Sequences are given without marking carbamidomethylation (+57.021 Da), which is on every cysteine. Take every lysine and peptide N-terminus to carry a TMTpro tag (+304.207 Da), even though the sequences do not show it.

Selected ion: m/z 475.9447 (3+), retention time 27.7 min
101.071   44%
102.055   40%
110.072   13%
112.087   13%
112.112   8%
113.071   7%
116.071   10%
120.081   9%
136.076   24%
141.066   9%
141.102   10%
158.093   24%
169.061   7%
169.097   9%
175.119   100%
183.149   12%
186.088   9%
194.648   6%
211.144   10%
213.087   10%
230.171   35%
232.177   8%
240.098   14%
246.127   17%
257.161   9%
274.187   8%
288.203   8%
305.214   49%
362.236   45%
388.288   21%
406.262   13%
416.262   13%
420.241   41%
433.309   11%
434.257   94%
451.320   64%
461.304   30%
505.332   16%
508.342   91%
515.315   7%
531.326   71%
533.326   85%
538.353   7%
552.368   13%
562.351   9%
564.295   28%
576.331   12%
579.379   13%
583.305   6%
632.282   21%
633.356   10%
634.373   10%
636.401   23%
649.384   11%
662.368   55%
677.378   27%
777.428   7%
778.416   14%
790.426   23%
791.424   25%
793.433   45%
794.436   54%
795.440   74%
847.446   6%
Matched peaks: 451.320 -> y1 | 508.342 -> y2 | 579.379 -> y3 | 636.401 -> y4 | 434.257 -> b1 | 533.326 -> b2 | 662.368 -> b3 | 790.426 -> b4 | 847.446 -> b5 | 433.309 -> y1-H2O | 562.351 -> y3-NH3 | 515.315 -> b2-H2O | 406.262 -> a1 | 505.332 -> a2 | 634.373 -> a3 | 186.088 -> GAG internal | 101.071 -> imm(Q) | 102.055 -> imm(E) | 305.214 -> tag ion
Suggested sequence: EVEQGAGK
Probability correct: 0.99
Chemical formula: C49[13C]14H106N12[15N]4O20 | Error: +0.2 ppm | Intensity explained: 41% | Backbone bonds with an ion: 7 of 7 | Observed mass: 1424.812 Da | Stretches of unproven order: none

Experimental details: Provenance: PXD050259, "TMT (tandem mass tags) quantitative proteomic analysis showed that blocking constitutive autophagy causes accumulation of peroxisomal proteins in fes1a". Material from Arabidopsis thaliana was analysed. Conditions of this sample: material: seedlings; medium: MS solid medium. The proteins underwent trypsin digestion. The instrument in this experiment was Q Exactive HF; ions were fragmented by HCD.